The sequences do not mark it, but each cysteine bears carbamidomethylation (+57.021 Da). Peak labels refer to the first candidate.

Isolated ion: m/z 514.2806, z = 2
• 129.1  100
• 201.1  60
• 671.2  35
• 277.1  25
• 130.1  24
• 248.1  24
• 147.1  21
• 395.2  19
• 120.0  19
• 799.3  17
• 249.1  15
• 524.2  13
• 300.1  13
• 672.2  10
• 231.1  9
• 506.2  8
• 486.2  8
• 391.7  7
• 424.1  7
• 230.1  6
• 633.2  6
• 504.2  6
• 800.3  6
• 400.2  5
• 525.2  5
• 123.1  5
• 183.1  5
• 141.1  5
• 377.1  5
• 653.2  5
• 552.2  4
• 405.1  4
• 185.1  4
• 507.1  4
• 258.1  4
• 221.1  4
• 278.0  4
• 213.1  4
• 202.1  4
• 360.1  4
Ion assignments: imm(F) at 120.0, y1-H2O+ at 129.1, y1+ at 147.1, a2+ at 201.1, y2-H2O+ at 230.1, y2-NH3+ at 231.1, y2+ at 248.1, y3-H2O+ at 377.1, y3+ at 395.2, y6++ at 400.2, b4-H2O+ at 486.2, b4+ at 504.2, y4+ at 524.2, y4+ iso1 at 525.2, b5+ at 633.2, y5-H2O+ at 653.2, y5+ at 671.2, y5+ iso1 at 672.2, y6+ at 799.3, y6+ iso1 at 800.3
Best match: DLKFEFTK (prob. 0.99)
Modifications: none | Calculated monoisotopic mass: 1026.5386 Da | Mass error: +7.8 ppm | Matched intensity: 71% | Bond coverage: 6 of 7 | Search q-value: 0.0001

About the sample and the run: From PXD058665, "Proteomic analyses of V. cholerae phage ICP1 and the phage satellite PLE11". Organisms in this study: Vibrio cholerae O1 biovar El Tor str. N16961 and Vibrio phage ICP1_2006_E. Sample details: strain: ICP1_2006_Dha_E deltaCRISPR deltacas2-3; material: purified ICP1 virions; genotype: PLE-negative host; treatment: infection with ICP1_2006_Dha_E deltaCRISPR deltacas2-3 at MOI 2.5. For digestion, trypsin was used. The spectra come from Orbitrap Fusion Lumos, and fragmentation was by HCD. Fragment tolerance: 0.5 m/z.